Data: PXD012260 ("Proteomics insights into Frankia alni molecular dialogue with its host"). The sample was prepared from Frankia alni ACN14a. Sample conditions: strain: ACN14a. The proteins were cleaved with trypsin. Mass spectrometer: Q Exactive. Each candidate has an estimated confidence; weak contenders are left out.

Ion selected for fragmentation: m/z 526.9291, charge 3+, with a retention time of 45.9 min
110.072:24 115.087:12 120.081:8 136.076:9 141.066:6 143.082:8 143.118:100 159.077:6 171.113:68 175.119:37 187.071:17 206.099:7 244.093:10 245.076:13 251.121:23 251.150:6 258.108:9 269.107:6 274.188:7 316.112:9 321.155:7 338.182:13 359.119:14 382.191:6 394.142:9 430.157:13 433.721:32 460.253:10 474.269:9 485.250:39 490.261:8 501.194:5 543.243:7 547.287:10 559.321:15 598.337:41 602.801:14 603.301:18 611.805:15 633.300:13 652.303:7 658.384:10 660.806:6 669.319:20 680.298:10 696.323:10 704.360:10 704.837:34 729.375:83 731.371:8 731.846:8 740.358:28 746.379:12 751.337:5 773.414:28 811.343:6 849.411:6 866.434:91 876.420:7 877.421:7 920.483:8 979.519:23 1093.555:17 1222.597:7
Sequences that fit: {"VAADENLHMIFYR": "99%"}
Mods: none; Molecular formula: C71H107N19O20S; Precursor error: -0.4 ppm; Bonds covered: 12 of 12; Observed mass: 1577.765 Da; Order taken from the database: none
What each peak is: y1 (175.119) | y2 (338.182) | y3 (485.250) | y4 (598.337) | y5 (729.375) | y6 (866.434) | y6^2 (433.721) | y7 (979.519) | y7^2 (490.261) | y8 (1093.555) | y8^2 (547.287) | y9 (1222.597) | y9^2 (611.805) | y10^2 (669.319) | y11^2 (704.837) | y12^2 (740.358) | b2 (171.113) | y2-NH3 (321.155) | y6-NH3 (849.411) | y9-H2O^2 (602.801) | y10-NH3^2 (660.806) | y12-NH3^2 (731.846) | b7-NH3 (696.323) | a2 (143.118) | internal AA-CO (115.087) | internal AA (143.082) | internal AD-CO (159.077) | internal AD (187.071) | internal EN (244.093) | internal DE (245.076) | internal LH (251.150) | internal AAD (258.108) | internal HM (269.107) | internal ADE (316.112) | internal DEN (359.119) | internal LHM (382.191) | internal ADEN (430.157) | immonium H (110.072) | immonium F (120.081) | immonium Y (136.076) | y9-H2O^2 iso1 (603.301)